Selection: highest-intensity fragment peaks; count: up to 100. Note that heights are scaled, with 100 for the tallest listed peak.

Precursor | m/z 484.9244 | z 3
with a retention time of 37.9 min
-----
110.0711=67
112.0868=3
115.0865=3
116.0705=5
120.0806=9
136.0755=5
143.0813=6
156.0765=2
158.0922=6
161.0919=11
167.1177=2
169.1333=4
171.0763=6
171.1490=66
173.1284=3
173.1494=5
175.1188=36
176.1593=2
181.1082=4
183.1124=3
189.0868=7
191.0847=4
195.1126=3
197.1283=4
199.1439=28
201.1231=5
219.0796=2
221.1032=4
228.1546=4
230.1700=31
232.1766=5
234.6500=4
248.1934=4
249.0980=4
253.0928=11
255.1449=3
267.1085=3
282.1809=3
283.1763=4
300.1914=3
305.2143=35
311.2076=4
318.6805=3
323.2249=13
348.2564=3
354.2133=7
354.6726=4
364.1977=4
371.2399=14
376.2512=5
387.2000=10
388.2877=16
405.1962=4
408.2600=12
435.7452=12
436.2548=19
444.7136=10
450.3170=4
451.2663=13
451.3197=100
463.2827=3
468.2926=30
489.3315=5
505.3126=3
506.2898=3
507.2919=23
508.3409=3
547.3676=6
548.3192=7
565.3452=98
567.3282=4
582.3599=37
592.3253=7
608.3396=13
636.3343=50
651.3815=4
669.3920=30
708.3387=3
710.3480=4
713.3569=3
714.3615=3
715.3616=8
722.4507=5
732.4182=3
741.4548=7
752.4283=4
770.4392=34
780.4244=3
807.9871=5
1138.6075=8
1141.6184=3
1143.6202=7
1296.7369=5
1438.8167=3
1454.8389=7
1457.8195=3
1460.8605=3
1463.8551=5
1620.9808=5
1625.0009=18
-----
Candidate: (+304.21)-MAEHDPPPVR
Est. probability: 0.99
Elemental formula: C57[13C]7H102N16[15N]2O18S
Monoisotopic mass: 1451.7516 Da
Error: -0.1 ppm
Matched intensity: 40%
Backbone bonds with an ion: 8 of 9
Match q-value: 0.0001
Species: Mus musculus
Observed mass: 1451.751 Da
Order not fixed by the main ion series: P8-V9
Peak identities: 175.12 (y1 +R), 371.24 (y3 +PV), 468.29 (y4 +P), 234.65 (y4++), 565.35 (y5 +P), 283.18 (y5++), 436.25 (b1 +(+304.21)-M), 507.29 (b2 +A), 636.33 (b3 +E), 387.20 (b4++ +H), 444.71 (b5++ +D), 158.09 (y1-NH3), 354.21 (y3-NH3), 451.27 (y4-NH3), 548.32 (y5-NH3), 408.26 (a1), 608.34 (a3), 110.07 (H immonium), 112.09 (R-NH3 immonium), 305.21 (whole tag)

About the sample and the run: The sample comes from Mus musculus. Recorded for this sample: material: chondrocytes; extract: total protein (unenriched); fraction: 04. Proteins were cut into peptides with trypsin. Data were collected on Orbitrap Fusion Lumos.